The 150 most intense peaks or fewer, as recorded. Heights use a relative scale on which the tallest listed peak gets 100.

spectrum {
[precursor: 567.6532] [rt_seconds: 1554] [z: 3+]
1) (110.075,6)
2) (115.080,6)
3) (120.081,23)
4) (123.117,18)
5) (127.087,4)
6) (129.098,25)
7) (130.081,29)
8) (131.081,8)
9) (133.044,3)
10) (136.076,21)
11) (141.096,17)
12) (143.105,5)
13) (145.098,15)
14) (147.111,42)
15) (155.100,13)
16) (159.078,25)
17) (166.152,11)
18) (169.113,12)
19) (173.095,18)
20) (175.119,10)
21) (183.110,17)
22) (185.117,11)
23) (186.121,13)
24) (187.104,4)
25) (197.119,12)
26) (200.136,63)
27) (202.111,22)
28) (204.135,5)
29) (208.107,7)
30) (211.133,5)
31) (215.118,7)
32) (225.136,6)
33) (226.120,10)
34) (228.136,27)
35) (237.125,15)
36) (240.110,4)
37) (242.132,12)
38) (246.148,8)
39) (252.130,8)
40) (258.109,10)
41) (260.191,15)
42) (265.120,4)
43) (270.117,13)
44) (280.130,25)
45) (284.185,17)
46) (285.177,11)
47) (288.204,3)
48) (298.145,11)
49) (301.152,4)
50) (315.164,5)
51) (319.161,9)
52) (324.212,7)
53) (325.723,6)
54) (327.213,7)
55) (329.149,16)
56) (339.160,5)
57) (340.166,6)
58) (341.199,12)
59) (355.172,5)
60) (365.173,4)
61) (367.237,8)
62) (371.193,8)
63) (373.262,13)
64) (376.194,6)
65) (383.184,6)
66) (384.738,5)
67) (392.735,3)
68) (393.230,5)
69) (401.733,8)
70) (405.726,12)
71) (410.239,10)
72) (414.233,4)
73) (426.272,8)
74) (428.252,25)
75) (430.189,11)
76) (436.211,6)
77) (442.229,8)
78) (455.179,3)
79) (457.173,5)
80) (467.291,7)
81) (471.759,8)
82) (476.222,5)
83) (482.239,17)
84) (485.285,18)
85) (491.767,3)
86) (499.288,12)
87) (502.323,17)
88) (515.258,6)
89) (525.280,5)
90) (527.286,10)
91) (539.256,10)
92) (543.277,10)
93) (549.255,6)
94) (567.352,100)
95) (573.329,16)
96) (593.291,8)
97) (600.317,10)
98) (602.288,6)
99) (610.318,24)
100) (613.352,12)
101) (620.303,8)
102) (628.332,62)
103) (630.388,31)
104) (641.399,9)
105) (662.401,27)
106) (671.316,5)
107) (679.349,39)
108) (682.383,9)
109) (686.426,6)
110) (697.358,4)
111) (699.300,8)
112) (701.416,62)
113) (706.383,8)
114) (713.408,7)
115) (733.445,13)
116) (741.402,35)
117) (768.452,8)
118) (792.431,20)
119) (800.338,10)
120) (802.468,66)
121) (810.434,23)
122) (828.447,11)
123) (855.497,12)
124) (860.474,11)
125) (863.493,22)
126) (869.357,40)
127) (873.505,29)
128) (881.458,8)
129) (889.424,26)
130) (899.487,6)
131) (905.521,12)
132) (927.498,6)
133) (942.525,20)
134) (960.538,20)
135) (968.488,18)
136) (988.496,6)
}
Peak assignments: 147.111 (y1) | 502.323 (y4) | 630.388 (y5) | 701.416 (y6) | 802.468 (y7) | 401.733 (y7++) | 873.505 (y8) | 960.538 (y9) | 315.164 (b2) | 428.252 (b3) | 499.288 (b4) | 628.332 (b5) | 828.447 (b7) | 899.487 (b8) | 600.317 (b11++) | 613.352 (y5-NH3) | 392.735 (y7-H2O++) | 855.497 (y8-H2O) | 942.525 (y9-H2O) | 410.239 (b3-H2O) | 610.318 (b5-H2O) | 810.434 (b7-H2O) | 405.726 (b7-H2O++) | 491.767 (b9-H2O++) | 527.286 (b10-H2O++) | 301.152 (int TAQ) | 329.149 (int AQE) | 371.193 (int QEI) | 442.229 (int AQEI)
Match: EK(+57.02)IAELSATAQEIIK
Probability correct: 40%
Close rivals: (+57.02)-EKIAELSATAQEIIK (prob. 20%); E(+57.02)KIAELSATAQEIIK (prob. 10%)
Neutral mass: 1699.938 Da

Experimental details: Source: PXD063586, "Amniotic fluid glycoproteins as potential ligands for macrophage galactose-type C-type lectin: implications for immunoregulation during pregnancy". Organism: Homo sapiens. Sample details: material: amniotic fluid. Protease for the digest: trypsin. For these measurements the instrument was Orbitrap Exploris 480.